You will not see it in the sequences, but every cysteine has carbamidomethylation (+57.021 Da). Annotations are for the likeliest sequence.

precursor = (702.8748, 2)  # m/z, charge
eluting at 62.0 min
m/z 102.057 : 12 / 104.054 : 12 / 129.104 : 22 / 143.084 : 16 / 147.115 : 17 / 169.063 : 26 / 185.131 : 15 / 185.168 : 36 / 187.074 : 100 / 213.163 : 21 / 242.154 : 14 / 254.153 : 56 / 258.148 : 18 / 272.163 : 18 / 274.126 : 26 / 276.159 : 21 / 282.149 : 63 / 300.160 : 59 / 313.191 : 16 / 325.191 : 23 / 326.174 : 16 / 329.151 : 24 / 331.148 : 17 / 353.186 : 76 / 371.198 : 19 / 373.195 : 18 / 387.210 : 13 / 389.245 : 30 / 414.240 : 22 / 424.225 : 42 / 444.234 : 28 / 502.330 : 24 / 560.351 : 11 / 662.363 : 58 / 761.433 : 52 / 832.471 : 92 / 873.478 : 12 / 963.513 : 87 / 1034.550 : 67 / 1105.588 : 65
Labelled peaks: 147.115 is y1 +K, 276.159 is y2 +E, 389.245 is y3 +L, 502.330 is y4 +L, 662.363 is y5 +C, 761.433 is y6 +V, 832.471 is y7 +A, 963.513 is y8 +M, 1034.550 is y9 +A, 1105.588 is y10 +A, 187.074 is b2 +EG, 300.160 is b3 +I, 371.198 is b4 +A, 129.104 is y1-H2O, 258.148 is y2-H2O, 169.063 is b2-H2O, 282.149 is b3-H2O, 353.186 is b4-H2O, 424.225 is b5-H2O, 102.057 is a1, 272.163 is a3, 143.084 is int. AA, 185.131 is int. IA, 242.154 is int. GIA, 274.126 is int. CL, 313.191 is int. GIAA, 331.148 is int. AVC, 373.195 is int. VCL, 387.210 is int. CLL, 444.234 is int. AVCL, 104.054 is Imm-M
Top hit: EGIAAMAVCLLEK (prob. 99%)
Elemental formula: C60H105N15O19S2; Calculated monoisotopic mass: 1403.7153 Da; Precursor error: +14.1 ppm; Cleavages seen: 11 of 12; Protein: 2-C-methyl-D-erythritol 2,4-cyclodiphosphate synthase (ispF, A0AAW8RE79); Position in protein: 145-157; Measured neutral mass: 1403.735 Da

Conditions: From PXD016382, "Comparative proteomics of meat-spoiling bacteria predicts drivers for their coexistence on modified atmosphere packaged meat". Recorded for this sample: material: bacterial cells; medium: meat simulation medium; time: exponential growth phase. The peptides result from digestion with trypsin. Spectra from Q Exactive HF-X, fragmentation method HCD.